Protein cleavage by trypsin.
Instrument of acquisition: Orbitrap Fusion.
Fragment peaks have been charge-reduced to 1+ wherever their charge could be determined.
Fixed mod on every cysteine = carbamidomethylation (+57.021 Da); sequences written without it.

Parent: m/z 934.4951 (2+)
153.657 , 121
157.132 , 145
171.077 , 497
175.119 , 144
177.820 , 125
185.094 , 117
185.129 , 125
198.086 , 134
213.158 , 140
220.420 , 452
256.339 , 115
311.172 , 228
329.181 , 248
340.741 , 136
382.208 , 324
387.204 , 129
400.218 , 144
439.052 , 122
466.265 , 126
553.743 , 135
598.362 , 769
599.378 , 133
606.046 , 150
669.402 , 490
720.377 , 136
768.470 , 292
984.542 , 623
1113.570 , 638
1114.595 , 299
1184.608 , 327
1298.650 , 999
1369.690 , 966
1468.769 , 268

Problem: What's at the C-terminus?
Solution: It is arginine (R).

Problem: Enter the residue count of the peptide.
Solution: Length: 20 residues.

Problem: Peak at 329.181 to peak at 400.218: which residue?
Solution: The residue mass of alanine (A) is 71.037, which matches the gap of 71.037.

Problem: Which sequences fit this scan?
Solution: ALGSAVANAESEVAPLAAAR, 0.99

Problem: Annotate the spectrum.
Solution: 157.13 a2; 175.12 y1; 185.13 b2; 311.17 b4-18; 329.18 b4; 382.21 b5-18; 400.22 b5; 598.36 y6; 669.40 y7; 768.47 y8; 984.54 y10; 1113.57 y11; 1184.61 y12; 1298.65 y13; 1369.69 y14; 1468.77 y15

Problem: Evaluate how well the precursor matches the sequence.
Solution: The m/z calculates to 934.4972, so the error is -2.3 ppm.

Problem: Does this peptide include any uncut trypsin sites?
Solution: No missed cleavages.